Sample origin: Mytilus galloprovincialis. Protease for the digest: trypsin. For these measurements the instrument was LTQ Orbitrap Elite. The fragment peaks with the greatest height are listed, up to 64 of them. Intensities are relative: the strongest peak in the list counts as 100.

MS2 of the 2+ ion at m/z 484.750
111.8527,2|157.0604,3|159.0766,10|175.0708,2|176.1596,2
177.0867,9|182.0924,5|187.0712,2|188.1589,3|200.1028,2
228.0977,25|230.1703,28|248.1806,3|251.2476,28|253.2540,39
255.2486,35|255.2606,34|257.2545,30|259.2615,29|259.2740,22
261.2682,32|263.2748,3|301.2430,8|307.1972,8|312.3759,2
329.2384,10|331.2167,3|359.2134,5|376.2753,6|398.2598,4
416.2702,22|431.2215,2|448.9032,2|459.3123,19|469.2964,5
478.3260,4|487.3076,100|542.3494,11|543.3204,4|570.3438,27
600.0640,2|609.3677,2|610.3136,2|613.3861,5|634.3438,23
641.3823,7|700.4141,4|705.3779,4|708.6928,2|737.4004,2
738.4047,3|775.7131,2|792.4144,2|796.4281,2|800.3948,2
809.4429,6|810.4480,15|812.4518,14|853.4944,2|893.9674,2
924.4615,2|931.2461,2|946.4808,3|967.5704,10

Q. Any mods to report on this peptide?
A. Yep: a TMT 6/10/11-plex tag on the N-terminus and oxidation on M4.

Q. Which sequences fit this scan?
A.
1. (tmt)-VSAM(ox)ASSA [99%]

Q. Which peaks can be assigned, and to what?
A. {"177.09": "y2 +SA", "329.24": "b1 +(tmt)-V", "416.27": "b2 +S", "487.31": "b3 +A", "634.34": "b4 +M(ox)", "705.38": "b5 +A", "792.41": "b6 +S", "159.08": "y2-H2O", "398.26": "b2-H2O", "469.30": "b3-H2O", "570.34": "b4-CH4SO", "641.38": "b5-CH4SO", "301.24": "a1", "459.31": "a3", "230.17": "cleaved tag"}

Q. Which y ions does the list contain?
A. y2.